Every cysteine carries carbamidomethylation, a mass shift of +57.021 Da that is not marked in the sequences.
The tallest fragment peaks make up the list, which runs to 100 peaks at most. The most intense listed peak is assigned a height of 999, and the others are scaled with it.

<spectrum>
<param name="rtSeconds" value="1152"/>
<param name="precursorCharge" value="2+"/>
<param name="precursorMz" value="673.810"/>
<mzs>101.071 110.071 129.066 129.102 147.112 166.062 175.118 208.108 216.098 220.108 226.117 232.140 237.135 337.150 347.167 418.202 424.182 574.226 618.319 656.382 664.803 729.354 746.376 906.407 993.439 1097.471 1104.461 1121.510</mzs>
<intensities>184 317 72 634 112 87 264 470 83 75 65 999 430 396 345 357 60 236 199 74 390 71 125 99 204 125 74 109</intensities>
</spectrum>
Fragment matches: 175.12 y1; 232.14 y2; 347.17 y3; 418.20 y4; 618.32 y6; 746.38 y7; 906.41 y8; 993.44 y9; 226.12 b2; 729.35 y7-NH3; 1104.46 y10-NH3; 208.11 b2-H2O; 337.15 b3-NH3; 424.18 b4-NH3; 1097.47 b10-H2O; 101.07 a1; 664.80 precursor-H2O^2+; 216.10 int QS
Putative peptide: QPQSCQSIAN[+0.9840]GR (prob. 0.99)
Formula: C52H87N19O21S; Share of listed intensity explained: 68%; Backbone bonds with an ion: 9 of 11; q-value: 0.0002; Order not shown by the fragments: Q1-P2, S7-I8

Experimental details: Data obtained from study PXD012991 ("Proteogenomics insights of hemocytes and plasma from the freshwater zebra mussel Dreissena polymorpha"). The sample comes from Dreissena polymorpha. Cleavage enzyme: trypsin. Tandem mass spectra were obtained on Q Exactive.